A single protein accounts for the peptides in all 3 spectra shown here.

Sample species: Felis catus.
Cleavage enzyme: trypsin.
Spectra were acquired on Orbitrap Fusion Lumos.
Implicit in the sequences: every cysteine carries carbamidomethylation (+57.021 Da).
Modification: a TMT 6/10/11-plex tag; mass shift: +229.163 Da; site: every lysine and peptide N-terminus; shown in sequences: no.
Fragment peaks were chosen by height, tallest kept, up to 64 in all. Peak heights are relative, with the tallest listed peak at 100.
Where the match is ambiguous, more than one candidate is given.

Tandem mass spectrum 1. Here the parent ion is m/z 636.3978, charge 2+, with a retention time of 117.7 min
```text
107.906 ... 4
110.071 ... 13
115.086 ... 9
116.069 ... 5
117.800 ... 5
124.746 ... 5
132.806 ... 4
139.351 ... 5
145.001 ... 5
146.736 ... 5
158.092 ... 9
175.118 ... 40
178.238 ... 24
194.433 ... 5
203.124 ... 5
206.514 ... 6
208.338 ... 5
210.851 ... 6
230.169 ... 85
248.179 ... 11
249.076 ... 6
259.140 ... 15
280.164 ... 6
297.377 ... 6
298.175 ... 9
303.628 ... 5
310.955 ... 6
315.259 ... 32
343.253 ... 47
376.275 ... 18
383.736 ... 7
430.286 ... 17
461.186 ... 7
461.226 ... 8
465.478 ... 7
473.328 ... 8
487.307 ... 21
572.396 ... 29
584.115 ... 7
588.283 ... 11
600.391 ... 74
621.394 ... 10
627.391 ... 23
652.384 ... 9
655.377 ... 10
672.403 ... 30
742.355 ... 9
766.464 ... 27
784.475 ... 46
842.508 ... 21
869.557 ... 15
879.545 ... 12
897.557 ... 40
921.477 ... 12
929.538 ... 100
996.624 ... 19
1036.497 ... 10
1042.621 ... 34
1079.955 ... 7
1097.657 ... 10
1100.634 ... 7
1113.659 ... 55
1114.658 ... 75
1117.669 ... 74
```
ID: LSGLPSLVTR (prob. 0.99)
Assignments:
175.118,y1
672.403,y6
842.508,y8
929.538,y9
343.253,b1
430.286,b2
487.307,b3
600.391,b4
784.475,b6
897.557,b7
996.624,b8
158.092,y1-NH3
259.140,y2-NH3
655.377,y6-NH3
766.464,b6-H2O
879.545,b7-H2O
315.259,a1
572.396,a4
627.391,prec-H2O^2
280.164,int. LPS-H2O
298.175,int. LPS
230.169,intact tag

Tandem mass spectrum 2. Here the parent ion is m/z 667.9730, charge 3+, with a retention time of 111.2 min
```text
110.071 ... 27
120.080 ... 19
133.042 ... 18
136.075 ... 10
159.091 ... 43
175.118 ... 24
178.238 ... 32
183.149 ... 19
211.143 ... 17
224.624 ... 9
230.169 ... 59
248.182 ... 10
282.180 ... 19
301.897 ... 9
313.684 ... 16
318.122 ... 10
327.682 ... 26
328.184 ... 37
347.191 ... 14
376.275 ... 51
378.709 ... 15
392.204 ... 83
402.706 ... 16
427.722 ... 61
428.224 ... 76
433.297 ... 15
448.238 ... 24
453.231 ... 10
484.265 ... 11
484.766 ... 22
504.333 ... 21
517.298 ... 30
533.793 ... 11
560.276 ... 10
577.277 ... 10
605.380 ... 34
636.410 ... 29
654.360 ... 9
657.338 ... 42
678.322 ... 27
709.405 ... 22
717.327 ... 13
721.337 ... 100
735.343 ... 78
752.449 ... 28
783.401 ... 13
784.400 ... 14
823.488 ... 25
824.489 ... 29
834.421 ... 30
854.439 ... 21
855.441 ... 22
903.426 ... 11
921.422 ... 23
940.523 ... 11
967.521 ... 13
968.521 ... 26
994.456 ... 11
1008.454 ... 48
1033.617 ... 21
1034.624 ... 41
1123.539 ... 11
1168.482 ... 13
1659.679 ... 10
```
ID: AM(+15.99)ASDLCSWGTELCR (prob. 0.99)
Assignments:
175.118,y1
577.277,y4
678.322,y5
735.343,y6
921.422,y7
1008.454,y8
1168.482,y9
448.238,b2
721.337,b5
834.421,b6
994.456,b7
318.122,y2-NH3
717.327,y6-H2O
657.338,b5-CH4SO
133.042,imm(C(cam))
159.091,imm(W)
230.169,intact tag

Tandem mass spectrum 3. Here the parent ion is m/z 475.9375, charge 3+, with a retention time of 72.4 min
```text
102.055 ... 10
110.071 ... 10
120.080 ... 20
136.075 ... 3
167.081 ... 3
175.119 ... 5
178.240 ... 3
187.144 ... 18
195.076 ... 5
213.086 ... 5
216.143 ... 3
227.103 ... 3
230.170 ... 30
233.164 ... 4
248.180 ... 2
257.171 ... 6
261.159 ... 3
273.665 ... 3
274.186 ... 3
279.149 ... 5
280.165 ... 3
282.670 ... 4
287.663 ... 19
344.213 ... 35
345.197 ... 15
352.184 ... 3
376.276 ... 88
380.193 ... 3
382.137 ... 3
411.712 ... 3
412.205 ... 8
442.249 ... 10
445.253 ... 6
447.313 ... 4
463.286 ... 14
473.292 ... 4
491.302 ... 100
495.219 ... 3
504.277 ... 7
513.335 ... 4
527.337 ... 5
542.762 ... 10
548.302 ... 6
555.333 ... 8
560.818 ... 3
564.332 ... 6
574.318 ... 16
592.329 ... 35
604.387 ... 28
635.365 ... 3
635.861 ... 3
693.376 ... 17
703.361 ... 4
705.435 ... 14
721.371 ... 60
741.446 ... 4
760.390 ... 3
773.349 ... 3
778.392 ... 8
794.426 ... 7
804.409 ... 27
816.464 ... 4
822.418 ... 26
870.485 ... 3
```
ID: NFTETLDK (prob. 0.99)
Assignments:
376.276,y1
491.302,y2
604.387,y3
705.435,y4
344.213,b1
592.329,b3
721.371,b4
822.418,b5
473.292,y2-H2O
816.464,y5-H2O
574.318,b3-H2O
703.361,b4-H2O
804.409,b5-H2O
463.286,a2
564.332,a3
693.376,a4
794.426,a5
102.055,imm(E)
120.080,imm(F)
230.170,intact tag

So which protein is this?
Acyl-coenzyme A oxidase (ACOX2, A0ABI7YSE2).

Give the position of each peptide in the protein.
AMASDLCSWGTELCR (395-409), LSGLPSLVTR (420-429), NFTETLDK (554-561).

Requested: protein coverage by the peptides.
The peptides include 33 of the 681 residues of the protein (5%).